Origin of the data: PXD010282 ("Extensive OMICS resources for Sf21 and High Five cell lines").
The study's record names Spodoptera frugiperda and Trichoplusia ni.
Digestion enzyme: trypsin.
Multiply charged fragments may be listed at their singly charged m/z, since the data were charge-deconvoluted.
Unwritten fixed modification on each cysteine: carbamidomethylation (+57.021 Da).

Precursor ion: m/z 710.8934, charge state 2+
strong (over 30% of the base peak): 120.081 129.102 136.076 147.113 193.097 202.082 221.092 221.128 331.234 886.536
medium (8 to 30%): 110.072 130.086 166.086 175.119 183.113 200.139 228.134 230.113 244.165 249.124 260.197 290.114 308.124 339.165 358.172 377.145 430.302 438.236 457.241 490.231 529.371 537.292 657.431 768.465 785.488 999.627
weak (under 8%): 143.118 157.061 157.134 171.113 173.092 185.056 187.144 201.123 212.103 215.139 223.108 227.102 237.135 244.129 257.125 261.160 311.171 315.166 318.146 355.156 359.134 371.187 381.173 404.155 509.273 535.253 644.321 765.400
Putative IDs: {"GYSNLTQQVVALK": "99%"}
Modified residues: none; Theoretical neutral mass: 1419.7722 Da; Precursor mass error: +0.0 ppm; Intensity explained: 71%; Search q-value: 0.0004
Assigned peaks:
mz,ion
193.097,a(2)
136.076,Imm-Y
147.113,y(1)
886.536,y(8)
331.234,y(3)
129.102,y(1)-H2O
221.092,b(2)
202.082,int SN
430.302,y(4)
130.086,y(1)-NH3
260.197,y(2)
200.139,int NL-CO
358.172,int TQQ
785.488,y(7)
228.134,int NL
457.241,int NLTQ
230.113,int TQ
529.371,y(5)
657.431,y(6)
999.627,y(9)
308.124,b(3)
290.114,b(3)-H2O
768.465,y(7)-NH3
315.166,int SNL
257.125,int QQ
215.139,int LT
171.113,int VA
187.144,int LT-CO
212.103,int TQ-H2O
535.253,b(5)
143.118,int VA-CO
404.155,b(4)-H2O